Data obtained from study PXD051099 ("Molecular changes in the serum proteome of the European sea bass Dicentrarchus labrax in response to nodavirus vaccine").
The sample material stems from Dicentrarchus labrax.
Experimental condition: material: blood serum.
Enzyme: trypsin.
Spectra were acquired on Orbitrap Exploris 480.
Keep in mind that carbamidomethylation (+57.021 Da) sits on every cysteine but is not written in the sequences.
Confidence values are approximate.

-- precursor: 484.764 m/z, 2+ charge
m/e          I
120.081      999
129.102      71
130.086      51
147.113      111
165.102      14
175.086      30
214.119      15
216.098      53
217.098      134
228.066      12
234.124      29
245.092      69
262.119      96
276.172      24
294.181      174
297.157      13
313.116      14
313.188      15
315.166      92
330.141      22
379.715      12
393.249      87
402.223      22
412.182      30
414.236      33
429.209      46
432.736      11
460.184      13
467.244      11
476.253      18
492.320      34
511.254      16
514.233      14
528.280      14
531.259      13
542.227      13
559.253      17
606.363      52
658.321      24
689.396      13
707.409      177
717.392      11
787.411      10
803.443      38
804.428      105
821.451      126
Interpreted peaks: 147.113 -> y1 +K, 294.181 -> y2 +F, 393.249 -> y3 +V, 492.320 -> y4 +V, 606.363 -> y5 +N, 707.409 -> y6 +T, 821.451 -> y7 +N, 262.119 -> b2 +FN, 129.102 -> y1-H2O, 130.086 -> y1-NH3, 276.172 -> y2-H2O, 689.396 -> y6-H2O, 803.443 -> y7-H2O, 804.428 -> y7-NH3, 402.223 -> y7-H2O++, 245.092 -> b2-NH3, 460.184 -> b4-NH3, 559.253 -> b5-NH3, 658.321 -> b6-NH3, 234.124 -> a2, 476.253 -> precursor-NH3++, 214.119 -> int(NV), 216.098 -> int(NT), 297.157 -> int(TNV-H2O), 313.188 -> int(NVV), 315.166 -> int(TNV), 330.141 -> int(NTN), 414.236 -> int(TNVV), 429.209 -> int(NTNV), 120.081 -> Imm-F
Putative IDs:
- FNTNVVFK (confidence 99%)
Modified residues: none; Elemental formula: C46H69N11O12; From protein: Biotinidase (A0A8C4ELY3); Position in protein: 186-193; Order not fixed by the main ion series: none